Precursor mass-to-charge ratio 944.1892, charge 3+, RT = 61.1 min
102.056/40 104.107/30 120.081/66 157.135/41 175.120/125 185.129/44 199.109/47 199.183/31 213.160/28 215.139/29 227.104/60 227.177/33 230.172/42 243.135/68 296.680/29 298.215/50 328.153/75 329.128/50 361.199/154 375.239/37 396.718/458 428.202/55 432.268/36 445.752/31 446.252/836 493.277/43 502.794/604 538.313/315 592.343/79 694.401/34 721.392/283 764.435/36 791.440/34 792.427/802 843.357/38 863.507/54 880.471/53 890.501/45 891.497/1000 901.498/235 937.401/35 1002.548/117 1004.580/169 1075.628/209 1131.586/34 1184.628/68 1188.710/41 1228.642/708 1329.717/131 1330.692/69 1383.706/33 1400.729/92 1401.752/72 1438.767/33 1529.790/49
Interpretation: [TMTpro]-MGVEAVIALLEATPETPAC[Carbamidomethyl]VVSLR
ID confidence: 0.99
Modified residues: a TMTpro tag on the N-terminus and carbamidomethylation on C19; Share of listed intensity explained: 60%; Bond coverage: 16 of 23; From protein: ATP-dependent 6-phosphofructokinase, platelet type (Pfkp, Q9WUA3); Species: Mus musculus; Observed mass: 2829.546 Da; Order taken from the database: M1-G2, A12-T13, P17-V21, S22-L23
Explained peaks: 102.056 is immonium E | 157.135 is int(IA-CO) | 175.120 is y1 | 185.129 is int(IA) | 199.109 is int(TP) | 199.183 is int(LL-CO) | 213.160 is int(VI) | 215.139 is int(LE-CO) | 227.104 is int(PE) | 227.177 is int(LL) | 243.135 is int(LE) | 298.215 is int(IAL) | 328.153 is int(TPE) | 329.128 is int(PAC[Carbamidomethyl]) | 375.239 is y3 | 428.202 is int(PAC[Carbamidomethyl]V) | 493.277 is b2 | 592.343 is b3 | 721.392 is b4 | 764.435 is a5 | 792.427 is b5 | 863.507 is a6 | 891.497 is b6 | 901.498 is y8 | 1002.548 is y9 | 1004.580 is b7 | 1075.628 is b8 | 1131.586 is y10 | 1188.710 is b9 | 1228.642 is y11 | 1383.706 is y13-NH3 | 1400.729 is y13 | 1529.790 is y14

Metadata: The sample derives from Mus musculus. Sample conditions: material: medial prefrontal cortex. Enzyme: trypsin. Measurements were performed with Orbitrap Fusion Lumos as the instrument.